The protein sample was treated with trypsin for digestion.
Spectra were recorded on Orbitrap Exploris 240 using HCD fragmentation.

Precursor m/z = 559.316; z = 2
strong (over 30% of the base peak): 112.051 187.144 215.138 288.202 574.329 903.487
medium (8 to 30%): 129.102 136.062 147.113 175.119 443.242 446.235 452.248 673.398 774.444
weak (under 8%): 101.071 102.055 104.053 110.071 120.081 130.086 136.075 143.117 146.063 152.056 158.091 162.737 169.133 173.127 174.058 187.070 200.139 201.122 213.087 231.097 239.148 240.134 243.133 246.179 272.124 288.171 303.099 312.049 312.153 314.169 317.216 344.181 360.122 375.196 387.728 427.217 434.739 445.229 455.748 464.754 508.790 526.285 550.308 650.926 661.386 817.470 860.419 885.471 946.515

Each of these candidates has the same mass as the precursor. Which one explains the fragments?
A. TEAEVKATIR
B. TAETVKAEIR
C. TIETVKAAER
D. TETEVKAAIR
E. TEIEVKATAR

Answer C: TIETVKAAER. Matches (b and y ions) = 4 for A, 3 for B, 13 for C, 4 for D and 6 for E.

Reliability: high, 99%
What each peak is: 102.06: imm(E), 158.09: y(1)-NH3, 173.13: int(TV-CO), 175.12: y(1), 187.14: a(2), 200.14: int(KA), 201.12: int(TV), 213.09: int(ET-H2O), 215.14: b(2), 231.10: int(ET), 243.13: int(IE), 272.12: int(AAE), 344.18: b(3), 375.20: y(3), 387.73: y(7)++, 427.22: b(4)-H2O, 443.24: y(8)-H2O++, 445.23: b(4), 446.24: y(4), 452.25: y(8)++, 508.79: y(9)++, 526.29: b(5)-H2O, 550.31: parent-H2O++, 574.33: y(5), 673.40: y(6), 774.44: y(7), 885.47: y(8)-H2O, 903.49: y(8)